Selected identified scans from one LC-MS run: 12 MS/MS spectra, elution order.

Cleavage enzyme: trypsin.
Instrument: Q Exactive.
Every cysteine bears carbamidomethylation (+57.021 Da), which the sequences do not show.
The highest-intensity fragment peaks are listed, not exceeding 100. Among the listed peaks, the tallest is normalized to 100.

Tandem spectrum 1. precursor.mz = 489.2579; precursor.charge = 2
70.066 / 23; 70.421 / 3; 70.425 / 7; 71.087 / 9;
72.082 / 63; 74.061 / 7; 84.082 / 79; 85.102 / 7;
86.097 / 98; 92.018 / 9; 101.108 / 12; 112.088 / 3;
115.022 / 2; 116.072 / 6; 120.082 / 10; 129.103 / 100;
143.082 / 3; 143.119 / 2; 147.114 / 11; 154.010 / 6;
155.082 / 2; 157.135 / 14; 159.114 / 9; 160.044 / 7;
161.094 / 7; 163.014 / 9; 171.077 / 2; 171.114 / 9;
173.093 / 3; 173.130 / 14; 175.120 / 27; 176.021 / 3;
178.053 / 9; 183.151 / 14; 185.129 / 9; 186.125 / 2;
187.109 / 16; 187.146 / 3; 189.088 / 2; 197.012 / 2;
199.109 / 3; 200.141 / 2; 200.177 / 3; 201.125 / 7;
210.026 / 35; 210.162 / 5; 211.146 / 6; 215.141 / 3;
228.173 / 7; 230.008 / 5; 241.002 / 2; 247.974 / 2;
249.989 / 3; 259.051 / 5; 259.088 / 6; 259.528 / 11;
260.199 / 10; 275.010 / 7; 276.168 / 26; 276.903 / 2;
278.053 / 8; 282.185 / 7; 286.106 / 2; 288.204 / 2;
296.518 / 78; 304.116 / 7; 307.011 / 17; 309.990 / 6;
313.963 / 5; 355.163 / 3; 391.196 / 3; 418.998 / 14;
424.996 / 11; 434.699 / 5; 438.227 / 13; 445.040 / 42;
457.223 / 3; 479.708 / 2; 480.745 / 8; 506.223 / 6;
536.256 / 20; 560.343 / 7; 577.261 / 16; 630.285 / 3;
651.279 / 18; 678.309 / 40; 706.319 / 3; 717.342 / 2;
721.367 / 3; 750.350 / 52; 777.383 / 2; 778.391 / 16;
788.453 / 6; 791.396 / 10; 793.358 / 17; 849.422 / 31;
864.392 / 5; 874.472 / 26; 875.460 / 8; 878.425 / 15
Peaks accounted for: y1+ = 175.12 | y4+ = 536.26 | y5+ = 651.28 | y6+ = 750.35 | y7+ = 849.42 | b2+ = 228.17 | b2-H2O+ = 210.16 | b2-NH3+ = 211.15 | a1+ = 101.11 | a2+ = 200.18 | p-NH3++ = 480.75 | imm V = 72.08 | imm T = 74.06 | imm K-NH3 = 84.08 | imm R-NH3 = 112.09
Peptide matches:
1. KVVDMTER (confident)
Molecular formula: C40H72N12O14S
Precursor error: +0.1 ppm
Precursor neutral mass: 976.501 Da
Order not shown by the fragments: M5-E7

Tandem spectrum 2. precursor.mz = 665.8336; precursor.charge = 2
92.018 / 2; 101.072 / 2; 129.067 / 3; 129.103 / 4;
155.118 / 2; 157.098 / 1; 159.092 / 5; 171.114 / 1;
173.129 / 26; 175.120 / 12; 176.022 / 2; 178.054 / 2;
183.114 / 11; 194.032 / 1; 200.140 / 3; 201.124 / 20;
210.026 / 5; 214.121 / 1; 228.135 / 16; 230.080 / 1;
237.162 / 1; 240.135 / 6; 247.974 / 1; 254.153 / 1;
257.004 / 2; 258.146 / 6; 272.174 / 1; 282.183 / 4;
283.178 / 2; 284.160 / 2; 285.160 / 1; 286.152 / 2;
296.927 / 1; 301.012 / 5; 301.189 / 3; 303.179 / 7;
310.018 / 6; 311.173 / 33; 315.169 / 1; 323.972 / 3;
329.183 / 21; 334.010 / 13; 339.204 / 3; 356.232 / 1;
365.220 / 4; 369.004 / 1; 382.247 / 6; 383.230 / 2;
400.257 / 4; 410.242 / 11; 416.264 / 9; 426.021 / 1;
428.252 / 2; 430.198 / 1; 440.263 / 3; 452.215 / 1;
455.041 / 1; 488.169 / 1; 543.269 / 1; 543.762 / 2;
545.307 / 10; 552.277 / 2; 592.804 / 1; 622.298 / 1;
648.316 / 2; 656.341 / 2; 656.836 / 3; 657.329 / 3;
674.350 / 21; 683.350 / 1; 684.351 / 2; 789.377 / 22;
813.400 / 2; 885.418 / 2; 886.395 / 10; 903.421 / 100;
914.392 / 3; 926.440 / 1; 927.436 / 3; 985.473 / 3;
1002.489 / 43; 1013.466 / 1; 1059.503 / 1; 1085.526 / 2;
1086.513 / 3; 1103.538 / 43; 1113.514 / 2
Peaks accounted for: y1+ = 175.12 | y2+ = 303.18 | y3+ = 416.26 | y4+ = 545.31 | y5+ = 674.35 | y6+ = 789.38 | y7+ = 903.42 | y7++ = 452.22 | y8+ = 1002.49 | y9+ = 1103.54 | y9++ = 552.28 | b2+ = 129.07 | b3+ = 228.14 | b4+ = 329.18 | b5+ = 428.25 | b7+ = 657.33 | y2-NH3+ = 286.15 | y5-H2O+ = 656.34 | y7-H2O+ = 885.42 | y7-NH3+ = 886.40 | y9-H2O+ = 1085.53 | y9-NH3+ = 1086.51 | y9-H2O++ = 543.27 | y9-NH3++ = 543.76 | y10-H2O++ = 592.80 | b4-H2O+ = 311.17 | b5-H2O+ = 410.24 | a2+ = 101.07 | a3+ = 200.14 | a4+ = 301.19 | a5+ = 400.26 | p-H2O++ = 656.84 | int. GV-CO = 129.10 | int. GV = 157.10 | int. VT-CO = 173.13 | int. VT-H2O = 183.11 | int. VT = 201.12 | int. VN = 214.12 | int. ND = 230.08 | int. GVT-H2O = 240.14 | int. GVT = 258.15 | int. TVN = 315.17 | int. TVND = 430.20 | int. NDEE = 488.17
Peptide matches:
1. AGVTVNDEELQR (confident)
Molecular formula: C54H91N17O22
Precursor error: +0.1 ppm
Precursor neutral mass: 1329.653 Da
Order not shown by the fragments: A1-G2

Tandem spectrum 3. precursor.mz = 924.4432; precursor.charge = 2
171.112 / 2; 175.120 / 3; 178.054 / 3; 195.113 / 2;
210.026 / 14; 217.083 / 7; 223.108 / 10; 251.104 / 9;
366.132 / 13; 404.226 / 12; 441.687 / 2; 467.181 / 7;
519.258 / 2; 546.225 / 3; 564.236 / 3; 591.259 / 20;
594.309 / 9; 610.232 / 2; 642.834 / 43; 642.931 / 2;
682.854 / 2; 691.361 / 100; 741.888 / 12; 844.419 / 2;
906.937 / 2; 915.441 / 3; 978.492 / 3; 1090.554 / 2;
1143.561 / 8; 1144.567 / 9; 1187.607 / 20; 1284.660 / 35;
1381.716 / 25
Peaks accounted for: y1+ = 175.12 | y4+ = 404.23 | y5+ = 519.26 | y11+ = 1090.55 | y12+ = 1187.61 | y12++ = 594.31 | y13+ = 1284.66 | y13++ = 642.83 | y14+ = 1381.72 | y14++ = 691.36 | y15++ = 741.89 | b2+ = 251.10 | b3+ = 366.13 | b4+ = 467.18 | b5+ = 564.24 | y14-NH3++ = 682.85 | b5-H2O+ = 546.23 | a2+ = 223.11 | p-H2O++ = 915.44 | int. PP = 195.11 | int. DT = 217.08
Peptide matches:
1. SYDTPPPGGESLKDTGAR (confident)
Molecular formula: C78H122N22O30
Precursor error: +1.2 ppm
Precursor neutral mass: 1846.872 Da
Order not shown by the fragments: S1-Y2, G8-K13, T15-A17

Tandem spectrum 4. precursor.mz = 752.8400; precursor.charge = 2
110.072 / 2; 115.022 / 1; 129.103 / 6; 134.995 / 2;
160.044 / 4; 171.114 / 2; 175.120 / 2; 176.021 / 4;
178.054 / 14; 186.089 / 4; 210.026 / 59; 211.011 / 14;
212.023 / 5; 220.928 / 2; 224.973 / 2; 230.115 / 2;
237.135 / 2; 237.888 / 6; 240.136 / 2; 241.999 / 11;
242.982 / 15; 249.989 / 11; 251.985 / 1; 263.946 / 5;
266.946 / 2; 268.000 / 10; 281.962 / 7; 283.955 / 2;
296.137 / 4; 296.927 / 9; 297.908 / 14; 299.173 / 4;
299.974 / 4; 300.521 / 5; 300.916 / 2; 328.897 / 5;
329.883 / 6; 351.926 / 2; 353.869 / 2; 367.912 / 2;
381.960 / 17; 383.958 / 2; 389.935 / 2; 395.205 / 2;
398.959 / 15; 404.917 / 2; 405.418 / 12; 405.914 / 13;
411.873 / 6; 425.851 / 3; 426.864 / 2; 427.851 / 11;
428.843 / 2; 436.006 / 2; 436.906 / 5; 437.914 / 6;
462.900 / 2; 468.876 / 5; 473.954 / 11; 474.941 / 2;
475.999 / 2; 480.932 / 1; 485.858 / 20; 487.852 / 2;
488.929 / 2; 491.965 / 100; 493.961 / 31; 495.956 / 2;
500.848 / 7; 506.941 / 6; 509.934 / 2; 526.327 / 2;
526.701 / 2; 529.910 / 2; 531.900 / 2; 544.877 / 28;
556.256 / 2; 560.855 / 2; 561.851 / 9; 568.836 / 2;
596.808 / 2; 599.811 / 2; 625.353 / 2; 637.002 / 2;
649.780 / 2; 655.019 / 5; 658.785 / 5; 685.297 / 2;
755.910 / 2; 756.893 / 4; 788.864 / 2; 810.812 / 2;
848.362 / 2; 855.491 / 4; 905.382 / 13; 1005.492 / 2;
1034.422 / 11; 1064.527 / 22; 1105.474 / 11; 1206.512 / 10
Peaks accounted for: y1+ = 175.12 | y4+ = 556.26 | y5+ = 685.30 | y6+ = 848.36 | y7+ = 905.38 | y8+ = 1034.42 | y9+ = 1105.47 | y10+ = 1206.51 | b2+ = 171.11 | b3+ = 299.17 | y11-H2O++ = 658.79
Peptide matches:
1. LGQTAEGYEYMSR (fairly confident)
Molecular formula: C64H97N17O23S
Precursor error: -0.6 ppm
Precursor neutral mass: 1503.665 Da
Order not shown by the fragments: L1-G2, Y10-S12

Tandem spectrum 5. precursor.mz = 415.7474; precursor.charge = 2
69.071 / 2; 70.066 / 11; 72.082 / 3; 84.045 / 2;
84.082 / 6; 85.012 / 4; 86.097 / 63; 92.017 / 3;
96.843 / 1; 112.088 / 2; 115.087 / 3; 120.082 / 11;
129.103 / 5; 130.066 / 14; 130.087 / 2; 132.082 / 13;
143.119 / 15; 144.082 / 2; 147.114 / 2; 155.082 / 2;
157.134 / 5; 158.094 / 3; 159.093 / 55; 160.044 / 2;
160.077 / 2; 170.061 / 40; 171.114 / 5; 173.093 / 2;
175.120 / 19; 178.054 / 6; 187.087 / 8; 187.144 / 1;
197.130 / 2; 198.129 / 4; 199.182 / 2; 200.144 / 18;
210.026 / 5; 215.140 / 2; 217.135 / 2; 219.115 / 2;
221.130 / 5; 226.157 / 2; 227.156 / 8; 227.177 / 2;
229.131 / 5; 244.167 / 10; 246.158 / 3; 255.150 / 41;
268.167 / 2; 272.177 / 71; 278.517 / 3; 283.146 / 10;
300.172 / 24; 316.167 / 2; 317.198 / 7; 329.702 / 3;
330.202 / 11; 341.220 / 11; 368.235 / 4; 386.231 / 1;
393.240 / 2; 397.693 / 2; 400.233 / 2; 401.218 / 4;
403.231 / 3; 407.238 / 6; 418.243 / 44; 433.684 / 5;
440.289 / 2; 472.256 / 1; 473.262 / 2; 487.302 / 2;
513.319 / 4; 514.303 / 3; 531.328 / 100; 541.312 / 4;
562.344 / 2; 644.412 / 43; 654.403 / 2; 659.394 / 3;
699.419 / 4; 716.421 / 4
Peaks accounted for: y1+ = 175.12 | y2+ = 246.16 | y3+ = 317.20 | y4+ = 418.24 | y5+ = 531.33 | y6+ = 644.41 | b2+ = 300.17 | b4+ = 514.30 | y1-NH3+ = 158.09 | y2-NH3+ = 229.13 | y4-H2O+ = 400.23 | y4-NH3+ = 401.22 | y5-H2O+ = 513.32 | a2+ = 272.18 | p-NH3++ = 407.24 | int. TA-H2O = 155.08 | int. TA = 173.09 | int. IT-CO = 187.14 | int. IT-H2O = 197.13 | int. LI-CO = 199.18 | int. IT = 215.14 | int. LI = 227.18 | imm L/I = 86.10 | imm R-NH3 = 112.09 | imm W = 159.09
Peptide matches:
1. WLITAAR (confident)
Molecular formula: C39H63N11O9
Precursor error: -0.9 ppm
Precursor neutral mass: 829.480 Da
Order not shown by the fragments: none

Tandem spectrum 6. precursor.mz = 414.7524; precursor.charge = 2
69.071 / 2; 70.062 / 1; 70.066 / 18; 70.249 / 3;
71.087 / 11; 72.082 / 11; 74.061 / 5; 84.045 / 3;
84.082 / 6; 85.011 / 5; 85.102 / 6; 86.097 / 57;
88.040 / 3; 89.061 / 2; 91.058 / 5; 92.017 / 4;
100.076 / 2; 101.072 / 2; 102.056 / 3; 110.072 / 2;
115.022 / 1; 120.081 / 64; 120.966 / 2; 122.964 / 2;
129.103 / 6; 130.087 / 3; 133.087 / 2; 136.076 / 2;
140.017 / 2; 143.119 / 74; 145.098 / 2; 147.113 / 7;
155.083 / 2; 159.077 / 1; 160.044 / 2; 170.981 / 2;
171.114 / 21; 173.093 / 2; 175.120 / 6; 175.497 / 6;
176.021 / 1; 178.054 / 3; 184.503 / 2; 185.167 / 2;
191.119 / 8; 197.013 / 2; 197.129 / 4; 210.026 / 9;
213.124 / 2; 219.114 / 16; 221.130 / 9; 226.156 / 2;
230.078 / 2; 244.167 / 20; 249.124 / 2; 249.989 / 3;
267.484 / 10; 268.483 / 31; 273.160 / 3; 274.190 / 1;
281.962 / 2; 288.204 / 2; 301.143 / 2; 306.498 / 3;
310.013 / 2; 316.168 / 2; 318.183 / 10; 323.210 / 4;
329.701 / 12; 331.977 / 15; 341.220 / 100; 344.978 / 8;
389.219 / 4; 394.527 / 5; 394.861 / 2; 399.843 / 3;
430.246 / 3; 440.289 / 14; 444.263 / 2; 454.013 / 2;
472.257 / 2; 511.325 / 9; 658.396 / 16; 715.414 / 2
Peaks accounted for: y1+ = 147.11 | y2+ = 244.17 | y3+ = 341.22 | y4+ = 440.29 | y5+ = 511.33 | y6+ = 658.40 | y6++ = 329.70 | b2+ = 171.11 | b3+ = 318.18 | b4+ = 389.22 | y1-H2O+ = 129.10 | y1-NH3+ = 130.09 | y2-H2O+ = 226.16 | y3-H2O+ = 323.21 | a2+ = 143.12 | int. FA-CO = 191.12 | int. VP = 197.13 | int. FA = 219.11 | imm P = 70.07 | imm V = 72.08 | imm K-NH3 = 84.08 | imm L/I = 86.10 | imm F = 120.08
Peptide matches:
1. GLFAVPPK (confident)
Molecular formula: C41H65N9O9
Precursor error: -0.3 ppm
Precursor neutral mass: 827.490 Da
Order not shown by the fragments: G1-L2

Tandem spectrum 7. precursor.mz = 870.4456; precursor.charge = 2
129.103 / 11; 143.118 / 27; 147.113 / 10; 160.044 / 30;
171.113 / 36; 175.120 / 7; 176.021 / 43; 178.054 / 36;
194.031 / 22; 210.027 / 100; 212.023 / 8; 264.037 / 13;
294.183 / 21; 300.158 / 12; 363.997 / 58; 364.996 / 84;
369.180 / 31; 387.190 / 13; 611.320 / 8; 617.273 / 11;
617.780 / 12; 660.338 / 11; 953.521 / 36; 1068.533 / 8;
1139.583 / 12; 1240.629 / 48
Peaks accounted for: y1+ = 147.11 | y2+ = 294.18 | y8+ = 953.52 | y9+ = 1068.53 | y10+ = 1139.58 | y11+ = 1240.63 | b2+ = 171.11 | b3+ = 300.16 | b4+ = 387.19 | y1-H2O+ = 129.10 | b4-H2O+ = 369.18 | a2+ = 143.12
Peptide matches:
1. AVESITADGPYKVDFK (confident)
Molecular formula: C79H122N18O26
Precursor error: -0.6 ppm
Precursor neutral mass: 1738.877 Da
Order not shown by the fragments: A1-V2, G9-D14

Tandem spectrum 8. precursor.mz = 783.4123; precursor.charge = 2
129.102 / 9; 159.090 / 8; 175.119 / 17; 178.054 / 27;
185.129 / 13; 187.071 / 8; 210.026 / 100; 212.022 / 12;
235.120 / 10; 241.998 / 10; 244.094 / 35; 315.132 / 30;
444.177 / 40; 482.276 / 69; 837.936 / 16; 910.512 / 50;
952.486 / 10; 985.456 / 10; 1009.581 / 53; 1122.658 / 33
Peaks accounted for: y4+ = 482.28 | y8+ = 910.51 | y9+ = 1009.58 | y10+ = 1122.66 | b2+ = 187.07 | b3+ = 244.09 | b4+ = 315.13 | b5+ = 444.18 | y1-H2O+ = 129.10 | int. PH = 235.12
Peptide matches:
1. DAGAEIVDISLPHTK (confident)
Molecular formula: C68H112N18O24
Precursor error: +0.2 ppm
Precursor neutral mass: 1564.810 Da
Order not shown by the fragments: D1-A2, D8-L11, P12-K15

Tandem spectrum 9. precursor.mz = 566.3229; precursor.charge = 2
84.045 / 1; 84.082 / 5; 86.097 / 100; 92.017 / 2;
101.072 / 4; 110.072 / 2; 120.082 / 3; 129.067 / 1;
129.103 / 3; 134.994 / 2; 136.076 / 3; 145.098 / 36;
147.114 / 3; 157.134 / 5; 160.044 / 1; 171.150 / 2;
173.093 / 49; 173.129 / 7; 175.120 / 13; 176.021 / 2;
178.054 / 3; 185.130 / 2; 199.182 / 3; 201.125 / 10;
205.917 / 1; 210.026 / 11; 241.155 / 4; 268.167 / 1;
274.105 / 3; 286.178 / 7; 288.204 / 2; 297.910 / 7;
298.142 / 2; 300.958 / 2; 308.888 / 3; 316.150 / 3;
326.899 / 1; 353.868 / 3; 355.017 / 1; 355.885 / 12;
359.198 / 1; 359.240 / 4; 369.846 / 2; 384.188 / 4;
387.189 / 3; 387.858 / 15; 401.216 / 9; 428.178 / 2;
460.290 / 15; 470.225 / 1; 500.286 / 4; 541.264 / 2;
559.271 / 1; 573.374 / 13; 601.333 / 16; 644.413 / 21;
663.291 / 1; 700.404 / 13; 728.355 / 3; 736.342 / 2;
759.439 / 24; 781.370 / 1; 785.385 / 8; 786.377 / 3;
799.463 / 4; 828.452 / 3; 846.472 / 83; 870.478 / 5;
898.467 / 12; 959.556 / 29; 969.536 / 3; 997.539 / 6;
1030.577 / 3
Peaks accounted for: y1+ = 175.12 | y2+ = 288.20 | y3+ = 359.24 | y4+ = 460.29 | y5+ = 573.37 | y6+ = 644.41 | y7+ = 759.44 | y8+ = 846.47 | y9+ = 959.56 | b2+ = 173.09 | b3+ = 286.18 | b6+ = 559.27 | b3-H2O+ = 268.17 | b5-H2O+ = 470.23 | b6-H2O+ = 541.26 | a2+ = 145.10 | int. AI-CO = 157.13 | int. IS-CO = 173.13 | int. AI = 185.13 | int. IS = 201.13 | int. SDA = 274.11 | int. ISD-H2O = 298.14 | int. ISD = 316.15 | int. AISD = 387.19 | imm L/I = 86.10
Peptide matches:
1. TAISDAITALR (confident)
Molecular formula: C48H86N14O17
Precursor error: +1.5 ppm
Precursor neutral mass: 1130.631 Da
Order not shown by the fragments: T1-A2

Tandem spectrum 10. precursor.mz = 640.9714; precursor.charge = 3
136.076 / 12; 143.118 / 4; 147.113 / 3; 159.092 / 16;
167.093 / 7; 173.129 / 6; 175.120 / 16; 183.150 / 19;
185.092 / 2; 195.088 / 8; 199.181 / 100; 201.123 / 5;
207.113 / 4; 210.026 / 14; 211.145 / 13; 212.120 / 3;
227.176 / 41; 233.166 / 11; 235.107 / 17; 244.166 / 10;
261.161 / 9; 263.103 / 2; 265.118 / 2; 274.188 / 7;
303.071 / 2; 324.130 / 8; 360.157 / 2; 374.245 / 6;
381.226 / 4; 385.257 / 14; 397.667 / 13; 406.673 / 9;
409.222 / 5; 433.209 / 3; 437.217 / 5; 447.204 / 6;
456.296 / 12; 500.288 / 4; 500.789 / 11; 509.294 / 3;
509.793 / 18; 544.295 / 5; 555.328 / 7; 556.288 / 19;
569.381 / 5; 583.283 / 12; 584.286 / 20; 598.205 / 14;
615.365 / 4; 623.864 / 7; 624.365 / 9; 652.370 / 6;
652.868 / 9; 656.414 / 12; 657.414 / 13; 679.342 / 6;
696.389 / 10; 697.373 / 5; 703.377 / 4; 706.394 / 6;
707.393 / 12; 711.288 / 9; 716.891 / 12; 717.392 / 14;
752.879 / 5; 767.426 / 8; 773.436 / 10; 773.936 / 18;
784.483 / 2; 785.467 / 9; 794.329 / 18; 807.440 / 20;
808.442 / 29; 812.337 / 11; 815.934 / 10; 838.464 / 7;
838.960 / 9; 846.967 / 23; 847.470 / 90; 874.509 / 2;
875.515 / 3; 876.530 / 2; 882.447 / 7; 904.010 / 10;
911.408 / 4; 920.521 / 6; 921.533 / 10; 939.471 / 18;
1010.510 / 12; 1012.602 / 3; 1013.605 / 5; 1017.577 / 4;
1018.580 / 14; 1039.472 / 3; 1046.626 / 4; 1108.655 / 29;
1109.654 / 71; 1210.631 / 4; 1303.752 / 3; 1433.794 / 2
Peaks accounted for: y1+ = 147.11 | y2+ = 244.17 | y3+ = 381.23 | y5+ = 583.28 | y7+ = 882.45 | y8+ = 939.47 | y9+ = 1010.51 | y11+ = 1210.63 | b5+ = 598.21 | b6+ = 711.29 | b7+ = 812.34 | b7++ = 406.67 | b8+ = 911.41 | b10+ = 1039.47 | y6-NH3+ = 679.34 | y7-NH3++ = 433.21 | b7-H2O+ = 794.33 | b7-H2O++ = 397.67 | b8-H2O++ = 447.20 | imm W = 159.09
Peptide matches:
1. HCDNALTVAGWLSDHPK (confident)
Molecular formula: C83H125N25O26S
Precursor error: -1.3 ppm
Precursor neutral mass: 1919.892 Da
Order not shown by the fragments: H1-A5, W11-L12, S13-D14

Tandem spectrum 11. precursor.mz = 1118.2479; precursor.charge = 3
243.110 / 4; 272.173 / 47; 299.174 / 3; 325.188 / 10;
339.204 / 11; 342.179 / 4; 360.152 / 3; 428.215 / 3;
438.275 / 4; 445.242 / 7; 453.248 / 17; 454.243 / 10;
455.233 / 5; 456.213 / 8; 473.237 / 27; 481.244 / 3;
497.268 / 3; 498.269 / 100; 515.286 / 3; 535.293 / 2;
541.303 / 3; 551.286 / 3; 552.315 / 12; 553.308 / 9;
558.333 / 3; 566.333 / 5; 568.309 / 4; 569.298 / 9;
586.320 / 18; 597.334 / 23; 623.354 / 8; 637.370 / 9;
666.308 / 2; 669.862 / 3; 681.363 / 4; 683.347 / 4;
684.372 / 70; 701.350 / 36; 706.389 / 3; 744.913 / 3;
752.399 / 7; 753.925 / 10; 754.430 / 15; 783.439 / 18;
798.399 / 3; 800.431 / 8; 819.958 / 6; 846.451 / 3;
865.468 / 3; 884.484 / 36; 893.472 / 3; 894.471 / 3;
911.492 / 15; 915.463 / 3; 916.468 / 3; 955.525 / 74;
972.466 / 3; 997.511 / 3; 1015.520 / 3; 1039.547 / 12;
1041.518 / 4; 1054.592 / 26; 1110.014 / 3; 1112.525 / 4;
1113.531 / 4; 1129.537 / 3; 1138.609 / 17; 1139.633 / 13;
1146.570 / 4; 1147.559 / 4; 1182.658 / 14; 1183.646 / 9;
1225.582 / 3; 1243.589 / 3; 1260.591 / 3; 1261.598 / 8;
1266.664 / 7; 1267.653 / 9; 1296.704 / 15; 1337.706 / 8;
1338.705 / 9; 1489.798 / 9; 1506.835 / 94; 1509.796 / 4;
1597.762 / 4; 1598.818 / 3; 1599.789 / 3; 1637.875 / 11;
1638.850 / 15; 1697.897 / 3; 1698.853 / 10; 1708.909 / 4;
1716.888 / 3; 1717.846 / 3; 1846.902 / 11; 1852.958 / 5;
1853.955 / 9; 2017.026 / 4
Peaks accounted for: y2+ = 272.17 | y4+ = 498.27 | y5+ = 597.33 | y5++ = 299.17 | y6+ = 684.37 | y7+ = 783.44 | y8+ = 884.48 | y9+ = 955.53 | y10+ = 1054.59 | y11+ = 1182.66 | y12+ = 1296.70 | y14+ = 1506.84 | y14++ = 753.93 | y15+ = 1637.88 | y16+ = 1708.91 | y18+ = 1852.96 | b4+ = 360.15 | b5+ = 473.24 | b6+ = 586.32 | b7+ = 701.35 | b8+ = 798.40 | b9+ = 911.49 | b10+ = 1039.55 | b11+ = 1138.61 | b12+ = 1266.66 | b13+ = 1337.71 | b18+ = 1846.90 | y4-NH3+ = 481.24 | y14-NH3+ = 1489.80 | y14-H2O++ = 744.91 | y16-NH3++ = 846.45 | b5-H2O+ = 455.23 | b5-NH3+ = 456.21 | b6-H2O+ = 568.31 | b6-NH3+ = 569.30 | b7-H2O+ = 683.35 | b9-H2O+ = 893.47 | b9-NH3+ = 894.47 | b17-NH3+ = 1698.85 | a5+ = 445.24 | int. NQ = 243.11 | int. PLN = 325.19 | int. PIQ = 339.20 | int. NQV = 342.18 | int. PIQV = 438.28 | int. PLNQ = 453.25 | int. PLNQV = 552.32 | int. PIQVQ = 566.33 | int. PLNQVA = 623.35 | int. PIQVQA = 637.37 | y14++ iso1 = 754.43 | b13+ iso1 = 1338.71 | y18+ iso1 = 1853.96
Peptide matches:
1. ASSNLLDPIQVQAYGSAMPLNQVATVSVPEPR (confident)
Molecular formula: C146H238N40O48S
Precursor error: +2.6 ppm
Precursor neutral mass: 3351.722 Da
Order not shown by the fragments: A1-N4, G15-S16, P19-L20, P29-E30, P31-R32

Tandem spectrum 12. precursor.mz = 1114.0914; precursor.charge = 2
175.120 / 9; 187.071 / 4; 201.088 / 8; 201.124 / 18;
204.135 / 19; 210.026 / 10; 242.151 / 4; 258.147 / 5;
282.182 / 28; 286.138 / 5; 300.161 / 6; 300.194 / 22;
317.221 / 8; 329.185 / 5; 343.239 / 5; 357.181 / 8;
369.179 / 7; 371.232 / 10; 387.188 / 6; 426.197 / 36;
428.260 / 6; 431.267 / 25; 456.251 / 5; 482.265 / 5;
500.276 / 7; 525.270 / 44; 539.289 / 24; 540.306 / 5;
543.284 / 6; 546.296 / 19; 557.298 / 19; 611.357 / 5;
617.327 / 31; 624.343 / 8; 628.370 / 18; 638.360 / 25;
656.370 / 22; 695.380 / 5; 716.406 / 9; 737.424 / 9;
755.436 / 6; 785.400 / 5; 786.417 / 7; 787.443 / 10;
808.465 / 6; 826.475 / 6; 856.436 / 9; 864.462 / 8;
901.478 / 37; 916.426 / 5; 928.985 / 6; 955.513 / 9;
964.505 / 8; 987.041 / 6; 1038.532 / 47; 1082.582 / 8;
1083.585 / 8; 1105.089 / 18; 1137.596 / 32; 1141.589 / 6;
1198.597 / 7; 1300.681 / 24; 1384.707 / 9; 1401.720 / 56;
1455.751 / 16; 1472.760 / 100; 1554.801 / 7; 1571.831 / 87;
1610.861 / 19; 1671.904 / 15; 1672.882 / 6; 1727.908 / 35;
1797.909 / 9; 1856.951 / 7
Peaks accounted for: y2+ = 204.14 | y3+ = 317.22 | y4+ = 431.27 | y5+ = 546.30 | y6+ = 617.33 | y7+ = 716.41 | y8+ = 787.44 | y9+ = 901.48 | y10+ = 1038.53 | y11+ = 1137.60 | y12+ = 1300.68 | y13+ = 1401.72 | y14+ = 1472.76 | y15+ = 1571.83 | y15++ = 786.42 | y17+ = 1727.91 | y17++ = 864.46 | y18+ = 1856.95 | y18++ = 928.99 | y19++ = 964.51 | b2+ = 201.12 | b3+ = 300.19 | b4+ = 371.23 | b5+ = 500.28 | b6+ = 557.30 | b7+ = 656.37 | b8+ = 755.44 | b9+ = 826.48 | b16+ = 1610.86 | y13-NH3+ = 1384.71 | y14-NH3+ = 1455.75 | y15-NH3+ = 1554.80 | y19-H2O++ = 955.51 | b3-H2O+ = 282.18 | b5-H2O+ = 482.27 | b6-H2O+ = 539.29 | b7-H2O+ = 638.36 | b8-H2O+ = 737.42 | b9-H2O+ = 808.47 | a4+ = 343.24 | a7+ = 628.37 | p-H2O++ = 1105.09 | int. EG = 187.07 | int. AE = 201.09 | int. AVA = 242.15 | int. SVA = 258.15 | int. VAEG = 357.18 | int. SVAE = 387.19
Peptide matches:
1. LSVAEGVVATYVHNAVADNLGK (confident)
Molecular formula: C98H159N27O32
Precursor error: +1.7 ppm
Precursor neutral mass: 2226.168 Da
Order not shown by the fragments: L1-S2, G21-K22